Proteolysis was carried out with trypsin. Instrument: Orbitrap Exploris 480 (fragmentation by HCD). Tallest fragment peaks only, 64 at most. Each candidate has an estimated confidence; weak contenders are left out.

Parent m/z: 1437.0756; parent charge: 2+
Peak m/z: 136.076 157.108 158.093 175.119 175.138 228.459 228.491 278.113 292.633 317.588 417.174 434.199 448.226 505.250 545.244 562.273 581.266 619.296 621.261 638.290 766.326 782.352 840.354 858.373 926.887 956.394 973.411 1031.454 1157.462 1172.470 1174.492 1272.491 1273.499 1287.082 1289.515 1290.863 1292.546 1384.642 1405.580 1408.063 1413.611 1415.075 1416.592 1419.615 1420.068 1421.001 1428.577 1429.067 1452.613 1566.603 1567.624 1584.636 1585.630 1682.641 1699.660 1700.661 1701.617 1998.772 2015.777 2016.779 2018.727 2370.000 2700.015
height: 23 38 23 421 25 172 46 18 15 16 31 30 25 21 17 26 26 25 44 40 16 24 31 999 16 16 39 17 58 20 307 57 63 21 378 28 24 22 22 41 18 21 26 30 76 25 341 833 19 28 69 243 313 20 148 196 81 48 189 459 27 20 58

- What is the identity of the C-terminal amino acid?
  Arginine, written R.

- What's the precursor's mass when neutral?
  Computed: 2872.137 Da. Method: (m/z − 1.00728) × 2.

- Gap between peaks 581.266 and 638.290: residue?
  Delta = 57.024; match: glycine (G) (residue mass 57.021).

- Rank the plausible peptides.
  RGAYGGGYGGYDDYNGYNDGYGFGSDR (99%)

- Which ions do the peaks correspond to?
  136.076	imm. Y
157.108	y1-H2O
158.093	y1-NH3
175.119	y1
278.113	YN internal
417.174	y4-NH3
434.199	y4
448.226	b4
505.250	b5
545.244	b6-NH3
562.273	b6
581.266	y5
619.296	b7
621.261	y6-NH3
638.290	y6
782.352	b8
840.354	y8-H2O
858.373	y8
973.411	y9
1157.462	b12-NH3
1174.492	b12
1272.491	b13-NH3
1273.499	b13-NH3 M+1
1289.515	b13
1428.577	precursor-NH3^2
1429.067	precursor-NH3^2 M+1
1567.624	y14-NH3
1584.636	y14
1585.630	y14 M+1
1682.641	y15-NH3
1699.660	y15
1700.661	y15 M+1
1998.772	b19-NH3
2015.777	b19
2016.779	y18-H2O
2700.015	y26-NH3

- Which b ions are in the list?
  b4, b5, b6, b7, b8, b12, b13 and b19.

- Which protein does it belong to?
  Heterogeneous nuclear ribonucleoprotein H (HNRNPH1, P31943), residues 233 to 259.

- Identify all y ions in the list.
  y1, y4, y5, y6, y8, y9, y14 and y15.